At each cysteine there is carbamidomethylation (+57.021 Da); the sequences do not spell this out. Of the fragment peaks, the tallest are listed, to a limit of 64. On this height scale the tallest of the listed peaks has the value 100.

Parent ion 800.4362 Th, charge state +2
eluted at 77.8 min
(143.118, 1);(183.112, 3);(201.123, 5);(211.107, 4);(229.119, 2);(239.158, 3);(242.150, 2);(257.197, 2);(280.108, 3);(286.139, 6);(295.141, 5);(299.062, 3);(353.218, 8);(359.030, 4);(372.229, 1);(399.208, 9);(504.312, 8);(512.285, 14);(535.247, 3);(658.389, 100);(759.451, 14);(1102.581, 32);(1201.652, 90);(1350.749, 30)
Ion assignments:
658.389  y6
1201.652  y11
1102.581  y10
759.451  y7
512.285  internal-PGPFL
504.312  y4
286.139  b3
201.123  a2
211.107  b2-H2O
229.119  b2
Potential peptides: {"EVGLVDDLTPGPFLK": "high, 99%"}
PTMs: none | Calculated monoisotopic mass: 1598.8556 Da | Precursor mass error: +1.4 ppm | Intensity explained: 78% | Bond coverage: 7 of 14 | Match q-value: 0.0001 | Protein match: ATP-dependent Clp protease proteolytic subunit (CHLRE_06g299650v5, A8INX1) | Protein positions: 265-279 | Order not fixed by the main ion series: E1-V2, D6-L8, P10-G11, P12-K15

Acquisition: Derived from Chlamydomonas reinhardtii. Cells disrupted with glass beads; membrane-enriched pellet solubilized in SDS/Laemmli, stacked in NuPAGE gel, in-gel trypsin digestion; nanoLC-MS/MS on a C18 column with 120-min gradient, Q Exactive HF, label-free. Sample details: material: cells, membrane-enriched pellet; treatment: UV-B; time: 16 h; medium: High Salt Medium. Digestion protease: trypsin. The experiment used Q Exactive HF as its mass spectrometer.